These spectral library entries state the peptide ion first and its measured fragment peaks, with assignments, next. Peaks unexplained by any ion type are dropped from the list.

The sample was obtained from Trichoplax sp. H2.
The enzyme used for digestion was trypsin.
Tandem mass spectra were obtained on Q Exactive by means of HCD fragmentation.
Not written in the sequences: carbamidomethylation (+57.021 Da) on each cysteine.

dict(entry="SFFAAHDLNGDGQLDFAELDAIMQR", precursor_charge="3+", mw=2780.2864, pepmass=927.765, moz=np.array([1308.613, 1193.596, 1046.523, 975.487, 889.410, 846.443, 733.363, 618.337, 547.299, 434.215, 376.184, 303.176, 235.107, 207.112]), y=np.array([48, 49, 74, 95, 41, 75, 100, 79, 38, 86, 27, 25, 45, 56]), ann=["y11+", "y10+", "y9+", "y8+", "b8+", "y7+", "y6+", "y5+", "y4+", "y3+", "int LDF", "y2+", "b2+", "a2+"])
Confidence: almost certain

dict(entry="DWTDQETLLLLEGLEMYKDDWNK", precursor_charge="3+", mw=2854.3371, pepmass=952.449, moz=np.array([1753.848, 1640.769, 1527.679, 1398.635, 1277.607, 1228.528, 1227.093, 1099.483, 1041.524, 1041.028, 968.442, 933.966, 877.420, 820.880, 805.377, 677.284, 562.261, 447.233, 328.222, 302.112, 284.102, 274.118, 261.154, 258.107, 227.174, 215.139, 199.180]), y=np.array([13, 16, 17, 16, 11, 13, 9, 8, 15, 9, 10, 10, 12, 9, 12, 10, 10, 13, 5, 52, 33, 100, 9, 5, 15, 8, 9]), ann=["y14+", "y13+", "y12+", "y11+", "y21++", "y9+", "y20++", "y8+", "y17++ M+1", "y17++", "y7+", "y15++", "y14++", "y13++", "y6+", "y5+", "y4+", "y3+", "int TLL", "b2+", "b2-H2O+", "a2+", "y2+", "int QE", "int LL", "int TL", "int LL-CO"])
Confidence: almost certain